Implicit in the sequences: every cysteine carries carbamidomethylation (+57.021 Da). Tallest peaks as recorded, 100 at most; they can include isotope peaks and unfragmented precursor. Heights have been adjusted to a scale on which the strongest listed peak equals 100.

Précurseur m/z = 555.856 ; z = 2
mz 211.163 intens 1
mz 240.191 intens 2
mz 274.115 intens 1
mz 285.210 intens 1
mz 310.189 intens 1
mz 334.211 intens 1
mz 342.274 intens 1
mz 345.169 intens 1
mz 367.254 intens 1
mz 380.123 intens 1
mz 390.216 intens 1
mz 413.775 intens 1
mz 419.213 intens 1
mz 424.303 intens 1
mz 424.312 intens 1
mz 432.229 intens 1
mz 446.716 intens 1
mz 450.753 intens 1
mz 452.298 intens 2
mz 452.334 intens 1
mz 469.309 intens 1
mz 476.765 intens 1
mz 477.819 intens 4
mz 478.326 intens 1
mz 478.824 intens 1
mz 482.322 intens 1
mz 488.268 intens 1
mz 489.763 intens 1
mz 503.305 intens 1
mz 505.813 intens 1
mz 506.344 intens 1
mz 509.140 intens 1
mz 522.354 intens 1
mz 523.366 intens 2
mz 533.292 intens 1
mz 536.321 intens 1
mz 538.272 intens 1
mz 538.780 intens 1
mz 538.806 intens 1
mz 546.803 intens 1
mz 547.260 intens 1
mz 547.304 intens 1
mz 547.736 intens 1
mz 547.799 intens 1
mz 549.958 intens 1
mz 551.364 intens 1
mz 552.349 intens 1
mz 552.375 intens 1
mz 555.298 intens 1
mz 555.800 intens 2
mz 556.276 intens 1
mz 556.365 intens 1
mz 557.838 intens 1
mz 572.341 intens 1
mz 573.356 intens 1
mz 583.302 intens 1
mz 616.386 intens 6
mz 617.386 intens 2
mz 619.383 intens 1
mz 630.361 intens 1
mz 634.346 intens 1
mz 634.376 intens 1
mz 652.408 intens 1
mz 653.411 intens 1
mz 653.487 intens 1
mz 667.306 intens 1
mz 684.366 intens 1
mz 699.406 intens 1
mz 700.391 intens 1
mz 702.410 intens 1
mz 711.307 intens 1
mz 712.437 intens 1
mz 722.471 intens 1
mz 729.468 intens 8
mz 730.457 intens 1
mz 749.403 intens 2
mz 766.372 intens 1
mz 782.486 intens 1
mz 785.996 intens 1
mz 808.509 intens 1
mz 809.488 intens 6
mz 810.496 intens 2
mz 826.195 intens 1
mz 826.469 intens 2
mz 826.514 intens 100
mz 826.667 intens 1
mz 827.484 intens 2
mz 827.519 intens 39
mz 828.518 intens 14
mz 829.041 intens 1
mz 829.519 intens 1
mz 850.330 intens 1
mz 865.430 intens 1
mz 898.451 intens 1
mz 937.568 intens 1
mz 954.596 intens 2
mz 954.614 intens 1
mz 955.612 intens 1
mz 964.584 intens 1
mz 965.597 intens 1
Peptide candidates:
1) RKIQLLPSR, 35%
Observed mass: 1109.697 Da
Fragment ions:
mz,ion
826.51,y7
954.60,y8
808.51,y7-H2O
809.49,y7-NH3
937.57,y8-NH3
810.50,y7-NH3 13C
827.52,y7 13C
828.52,y7 13C2
829.52,y7 13C3

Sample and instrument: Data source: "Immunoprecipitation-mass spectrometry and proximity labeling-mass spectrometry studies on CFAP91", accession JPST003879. The sample originates from Mus musculus. The study asks which proteins interact with or lie close to the radial spoke 3 protein CFAP91 in mouse testis and sperm. Testis lysates from wild-type mice and from Cfap91 knockout mice rescued with a CFAP91-BioID2-3xFLAG transgene were immunoprecipitated with anti-FLAG. Sperm from the same genotypes were biotin-labelled and streptavidin pull-downs were analysed by LC-MS/MS. Experimental condition: method: nanoLC-MS/MS, timsTOF Pro. Digestion enzyme: trypsin.